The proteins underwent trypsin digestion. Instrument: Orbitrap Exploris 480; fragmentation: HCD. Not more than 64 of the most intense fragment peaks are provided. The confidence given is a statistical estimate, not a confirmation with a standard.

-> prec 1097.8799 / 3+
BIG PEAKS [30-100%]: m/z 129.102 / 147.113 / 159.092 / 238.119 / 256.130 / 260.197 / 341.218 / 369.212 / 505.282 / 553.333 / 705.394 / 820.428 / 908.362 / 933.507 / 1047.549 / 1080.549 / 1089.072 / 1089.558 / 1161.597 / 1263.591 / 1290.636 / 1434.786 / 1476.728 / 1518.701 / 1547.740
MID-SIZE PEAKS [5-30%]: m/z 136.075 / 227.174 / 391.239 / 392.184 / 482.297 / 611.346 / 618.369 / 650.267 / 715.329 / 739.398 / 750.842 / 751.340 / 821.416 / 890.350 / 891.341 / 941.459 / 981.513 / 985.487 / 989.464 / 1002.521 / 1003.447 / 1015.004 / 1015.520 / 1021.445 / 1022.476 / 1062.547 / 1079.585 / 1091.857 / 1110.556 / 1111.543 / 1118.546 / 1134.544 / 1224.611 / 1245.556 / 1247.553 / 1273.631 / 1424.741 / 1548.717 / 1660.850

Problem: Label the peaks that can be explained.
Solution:
y1: 147.11
y2: 260.20
y3: 391.24
y4: 505.28
y5: 618.37
y6: 705.39
y7: 820.43
y8: 933.51
y9: 1047.55
y10: 1161.60
y11: 1290.64
y12: 1476.73
y13: 1547.74
y14: 1660.85
b3: 392.18
b5: 650.27
b8: 908.36
b9: 1021.45
b10: 1134.54
b11: 1263.59
b14: 1518.70
y1-H2O: 129.10
y11-NH3: 1273.63
b8-H2O: 890.35
b8-NH3: 891.34
b9-H2O: 1003.45
b11-H2O: 1245.56
prec-H2O+++: 1091.86
int. IL: 227.17
int. PSA-H2O: 238.12
int. PSA: 256.13
int. PSAI: 369.21
int. PSAII: 482.30
int. PSAIIA: 553.33
imm. Y: 136.08
imm. W: 159.09

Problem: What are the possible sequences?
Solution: IYDEEGNSILEPSAIIAWENNIDSINMLK
Est. probability: 0.99
Competing matches: -

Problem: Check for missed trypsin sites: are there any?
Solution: No.

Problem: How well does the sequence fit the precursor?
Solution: From the calculated m/z, 1097.8745, an error of +4.9 ppm follows.

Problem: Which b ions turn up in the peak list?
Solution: b3, b5, b8, b9, b10, b11 and b14.

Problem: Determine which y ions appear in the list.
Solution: y1, y2, y3, y4, y5, y6, y7, y8, y9, y10, y11, y12, y13 and y14.